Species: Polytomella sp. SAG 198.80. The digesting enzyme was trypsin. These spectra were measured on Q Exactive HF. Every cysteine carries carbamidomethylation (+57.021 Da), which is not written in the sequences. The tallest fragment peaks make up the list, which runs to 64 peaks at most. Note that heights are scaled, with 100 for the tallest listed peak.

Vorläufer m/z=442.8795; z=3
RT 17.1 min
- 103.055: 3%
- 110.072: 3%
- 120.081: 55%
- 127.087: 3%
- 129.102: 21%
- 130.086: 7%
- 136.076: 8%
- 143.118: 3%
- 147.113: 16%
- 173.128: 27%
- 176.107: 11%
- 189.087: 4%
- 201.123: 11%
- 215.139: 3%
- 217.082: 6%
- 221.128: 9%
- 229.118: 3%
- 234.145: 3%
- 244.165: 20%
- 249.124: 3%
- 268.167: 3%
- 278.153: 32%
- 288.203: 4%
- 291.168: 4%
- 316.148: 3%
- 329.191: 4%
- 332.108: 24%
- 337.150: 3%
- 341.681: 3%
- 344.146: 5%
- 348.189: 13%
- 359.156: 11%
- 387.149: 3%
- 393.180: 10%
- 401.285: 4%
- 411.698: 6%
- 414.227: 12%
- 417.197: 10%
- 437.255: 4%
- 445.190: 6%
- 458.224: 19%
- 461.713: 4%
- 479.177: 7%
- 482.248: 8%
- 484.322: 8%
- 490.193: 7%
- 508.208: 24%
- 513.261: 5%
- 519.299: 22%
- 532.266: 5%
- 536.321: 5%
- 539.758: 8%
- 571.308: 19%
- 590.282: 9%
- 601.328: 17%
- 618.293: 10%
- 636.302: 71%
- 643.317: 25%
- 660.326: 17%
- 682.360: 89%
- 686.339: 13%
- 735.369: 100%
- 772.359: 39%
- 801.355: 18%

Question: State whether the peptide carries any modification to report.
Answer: None.

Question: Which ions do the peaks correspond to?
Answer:
m/z 147.113: y1+ +K
m/z 278.153: y2+ +M
m/z 393.180: y3+ +D
m/z 508.208: y4+ +D
m/z 636.302: y5+ +K
m/z 735.369: y6+ +V
m/z 482.248: y8++ +DI
m/z 539.758: y9++ +D
m/z 590.282: y10++ +T
m/z 249.124: b2+ +FT
m/z 479.177: b4+ +DD
m/z 129.102: y1-H2O+
m/z 130.086: y1-NH3+
m/z 490.193: y4-H2O+
m/z 618.293: y5-H2O+
m/z 221.128: a2+
m/z 189.087: internal-TD-CO
m/z 201.123: internal-DI-CO
m/z 217.082: internal-TD
m/z 229.118: internal-DI
m/z 332.108: internal-TDD
m/z 344.146: internal-DDI
m/z 359.156: internal-KDD
m/z 445.190: internal-TDDI
m/z 458.224: internal-VKDD
m/z 120.081: imm F

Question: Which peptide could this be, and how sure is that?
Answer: FTDDIVKDDMK
How sure: high

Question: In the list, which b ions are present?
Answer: b2 and b4.

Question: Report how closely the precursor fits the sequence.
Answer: With a calculated m/z of 442.8797, the error comes to -0.5 ppm.

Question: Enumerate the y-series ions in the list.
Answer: y1, y2, y3, y4, y5, y6, y8, y9 and y10.

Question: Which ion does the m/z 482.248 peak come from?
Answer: Peak m/z 482.248 -> y8++: the last 8 residues (DIVKDDMK), charge 2+.